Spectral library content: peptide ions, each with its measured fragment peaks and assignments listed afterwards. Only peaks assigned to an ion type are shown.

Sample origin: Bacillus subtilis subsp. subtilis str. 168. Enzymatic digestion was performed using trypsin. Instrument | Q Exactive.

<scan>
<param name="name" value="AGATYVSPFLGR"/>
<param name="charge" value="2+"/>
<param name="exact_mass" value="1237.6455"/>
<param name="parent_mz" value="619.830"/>
<mzs>101.0716 120.0807 129.0660 136.0760 145.0974 155.0815 157.0968 172.1086 173.0924 175.1191 182.0913 185.0920 187.1086 200.1034 212.1029 230.1139 232.1407 235.1446 237.1234 245.1292 247.1083 263.1385 265.1178 283.1402 301.1503 318.1454 332.1624 336.1532 358.2135 436.2185 446.2047 464.2133 545.2725 563.2788 572.3151 589.3459 658.3644 659.3539 676.3783 775.4462 938.5088 1039.5587</mzs>
<intensities>4 2 19 19 5 17 1 2 8 8 2 2 2 17 12 7 7 4 19 2 8 4 13 22 14 14 3 2 3 7 13 4 4 2 3 46 3 2 100 92 50 15</intensities>
<assignment>"a2" "imm(F)" "b2" "imm(Y)" "internal AT-CO" "internal AT-H2O" "internal SP-CO" "a3" "internal AT" "y1" "b3-H2O" "internal SP" "internal VS" "b3" "internal GAT-H2O" "internal GAT" "y2" "internal YV-CO" "internal TY-CO" "internal PF" "internal TY-H2O" "internal YV" "internal TY" "b4-H2O" "b4" "internal ATY-H2O" "internal SPF" "internal ATY" "internal PFL" "a5" "b5-H2O" "b5" "b6-H2O" "b6" "y5-NH3" "y5" "y6-H2O" "y6-NH3" "y6" "y7" "y8" "y9"</assignment>
</scan>
How sure: 99%

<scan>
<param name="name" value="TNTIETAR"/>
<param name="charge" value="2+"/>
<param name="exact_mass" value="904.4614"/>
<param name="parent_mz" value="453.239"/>
<mzs>175.1194 216.0987 317.1463 347.2021 476.2472 589.3291 690.3731</mzs>
<intensities>79 34 26 31 100 67 68</intensities>
<assignment>"y1" "b2" "b3" "y3" "y4" "y5" "y6"</assignment>
</scan>
How sure: 99%

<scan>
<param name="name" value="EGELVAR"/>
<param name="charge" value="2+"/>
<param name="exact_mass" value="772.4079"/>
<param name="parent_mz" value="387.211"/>
<mzs>102.0555 143.1180 158.0928 159.0762 169.0612 171.1136 175.1192 187.0720 229.1304 229.6593 246.1563 298.1040 345.2248 411.1837 458.3098 569.3442 587.3524 644.3711</mzs>
<intensities>26 7 9 5 24 4 44 7 10 2 100 20 80 4 46 4 11 7</intensities>
<assignment>"a1" "internal VA-CO" "y1-NH3" "a2" "b2-H2O" "internal VA" "y1" "b2" "y2-NH3" "y4++" "y2" "b3-H2O" "y3" "b4-H2O" "y4" "y5-H2O" "y5" "y6"</assignment>
</scan>
How sure: 99%

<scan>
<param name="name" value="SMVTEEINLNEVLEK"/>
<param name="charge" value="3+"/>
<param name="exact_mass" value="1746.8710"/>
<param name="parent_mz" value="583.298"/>
<mzs>102.0555 104.0536 129.1022 130.0861 147.1129 191.0850 219.0798 258.1451 276.1553 318.1476 339.1659 343.1622 357.1770 360.1400 389.2393 401.1866 419.1971 456.2448 459.2084 471.2203 488.3097 530.2256 548.2382 599.3489 617.3525 656.3521 659.2710 677.2842 714.3649 731.3906 844.4807 941.4921 958.5209</mzs>
<intensities>26 7 25 27 42 100 75 26 27 10 5 21 8 41 42 8 7 8 12 9 16 12 3 5 17 67 8 9 7 49 16 8 33</intensities>
<assignment>"imm(E)" "imm(M)" "y1-H2O" "y1-NH3" "y1" "a2" "b2" "y2-H2O" "y2" "b3" "internal EIN-H2O" "internal NEV" "internal EIN" "internal TEE" "y3" "b4-H2O" "b4" "internal LNEV" "internal VTEE" "internal NLNE" "y4" "b5-H2O" "b5" "y5-H2O" "y5" "y11-H2O++" "b6-H2O" "b6" "y6-NH3" "y6" "y7" "y8-NH3" "y8"</assignment>
</scan>
How sure: 99%

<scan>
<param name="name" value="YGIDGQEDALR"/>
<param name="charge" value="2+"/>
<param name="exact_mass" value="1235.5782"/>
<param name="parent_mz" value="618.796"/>
<mzs>136.0761 143.1182 171.1140 175.1196 193.0976 221.0924 359.2425 603.3074 788.3857 903.4096 1016.5091 1073.5106</mzs>
<intensities>100 9 9 23 7 32 15 14 36 59 7 16</intensities>
<assignment>"imm(Y)" "internal GI-CO" "internal GI" "y1" "a2" "b2" "y3" "y5" "y7" "y8" "y9" "y10"</assignment>
</scan>
How sure: 99%

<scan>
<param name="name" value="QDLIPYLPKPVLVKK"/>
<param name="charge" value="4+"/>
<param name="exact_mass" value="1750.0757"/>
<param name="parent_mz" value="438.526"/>
<mzs>101.0714 129.1023 130.0865 136.0754 147.1131 244.0940 275.2075 310.2128 339.1655 357.1750 374.2081 409.2827 452.2493 470.2589 634.4291 683.4810 908.6152</mzs>
<intensities>3 100 13 24 25 3 9 11 8 13 6 4 15 5 6 28 4</intensities>
<assignment>"a1" "y1-H2O" "y1-NH3" "imm(Y)" "y1" "b2" "y2" "internal PVL" "b3-H2O" "b3" "internal IPY" "internal PVLV" "b4-H2O" "b4" "internal PKPVLV" "y6" "y8"</assignment>
</scan>
How sure: 99%